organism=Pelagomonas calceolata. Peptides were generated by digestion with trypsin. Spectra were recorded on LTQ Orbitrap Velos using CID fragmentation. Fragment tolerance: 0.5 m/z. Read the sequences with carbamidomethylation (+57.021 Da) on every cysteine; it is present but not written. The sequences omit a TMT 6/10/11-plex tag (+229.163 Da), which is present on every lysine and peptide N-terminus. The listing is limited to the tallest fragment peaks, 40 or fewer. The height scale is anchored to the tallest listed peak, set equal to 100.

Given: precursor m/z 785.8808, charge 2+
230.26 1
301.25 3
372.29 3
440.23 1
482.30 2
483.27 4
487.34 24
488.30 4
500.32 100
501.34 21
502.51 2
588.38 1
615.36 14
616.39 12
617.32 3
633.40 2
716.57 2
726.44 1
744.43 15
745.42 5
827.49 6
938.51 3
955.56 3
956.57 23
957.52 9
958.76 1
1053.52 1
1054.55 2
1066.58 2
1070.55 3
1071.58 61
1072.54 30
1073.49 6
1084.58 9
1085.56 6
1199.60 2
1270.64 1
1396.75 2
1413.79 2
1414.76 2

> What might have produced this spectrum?
AADEQPDDPVER - 0.99

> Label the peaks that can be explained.
y4 500.32, y5 615.36, y7 827.49, y8 955.56, y9 1084.58, y10 1199.60, y11 1270.64, b1 301.25, b2 372.29, b3 487.34, b4 616.39, b5 744.43, b7 956.57, b8 1071.58, b11 1396.75, y4-H2O 482.30, y4-NH3 483.27, y9-H2O 1066.58, b5-H2O 726.44, b8-H2O 1053.52, b8-NH3 1054.55, a5 716.57, b3 M+1 488.30, y4 M+1 501.34, b4 M+1 617.32, b5 M+1 745.42, b7 M+1 957.52, b8 M+1 1072.54, y9 M+1 1085.56

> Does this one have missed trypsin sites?
Count: 0.

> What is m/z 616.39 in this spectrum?
The ion at m/z 616.39 is b4, corresponding to the first 4 residues (AADE), charge 1+.

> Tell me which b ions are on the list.
b1, b2, b3, b4, b5, b7, b8 and b11.